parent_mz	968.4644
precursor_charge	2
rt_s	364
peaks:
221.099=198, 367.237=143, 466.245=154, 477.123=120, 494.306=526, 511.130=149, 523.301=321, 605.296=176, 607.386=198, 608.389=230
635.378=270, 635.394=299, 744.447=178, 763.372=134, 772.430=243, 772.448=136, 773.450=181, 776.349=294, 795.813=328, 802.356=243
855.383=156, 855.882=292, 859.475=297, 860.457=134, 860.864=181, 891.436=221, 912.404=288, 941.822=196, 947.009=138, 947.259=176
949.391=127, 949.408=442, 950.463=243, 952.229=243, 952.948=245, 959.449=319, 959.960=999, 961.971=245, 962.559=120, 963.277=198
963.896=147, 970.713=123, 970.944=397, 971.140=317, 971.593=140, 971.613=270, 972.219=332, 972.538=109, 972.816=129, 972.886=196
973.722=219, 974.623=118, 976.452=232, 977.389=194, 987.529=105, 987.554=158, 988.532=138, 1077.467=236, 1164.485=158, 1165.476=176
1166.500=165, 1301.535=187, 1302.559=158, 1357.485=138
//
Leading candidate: LLGTHLHSQPSC(+57.02)SQQSR
P(correct): 0.90
Alternatives: none
Modified residues: carbamidomethylation on C12
Precursor error: -12.3 ppm
Fragment ions: [(367.237, "b4-H2O"), (605.296, "y5"), (607.386, "a6"), (635.394, "b6"), (744.447, "a7"), (772.448, "b7"), (776.349, "y13²⁺"), (855.383, "y15²⁺"), (855.882, "y15²⁺ isotope"), (859.475, "b8"), (949.408, "y8"), (959.449, "parent-H2O²⁺"), (959.960, "parent-NH3²⁺"), (987.529, "b9"), (1077.467, "y9"), (1164.485, "y10"), (1301.535, "y11")]

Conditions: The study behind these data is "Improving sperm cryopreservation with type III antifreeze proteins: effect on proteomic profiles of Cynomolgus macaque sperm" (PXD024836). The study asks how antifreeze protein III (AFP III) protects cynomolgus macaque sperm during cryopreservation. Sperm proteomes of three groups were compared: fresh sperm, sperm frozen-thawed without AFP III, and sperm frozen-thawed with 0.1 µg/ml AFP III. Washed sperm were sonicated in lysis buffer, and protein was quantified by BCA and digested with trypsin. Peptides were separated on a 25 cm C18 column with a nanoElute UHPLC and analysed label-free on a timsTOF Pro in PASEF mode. Proteolysis: trypsin. Note that the instrument was timsTOF Pro.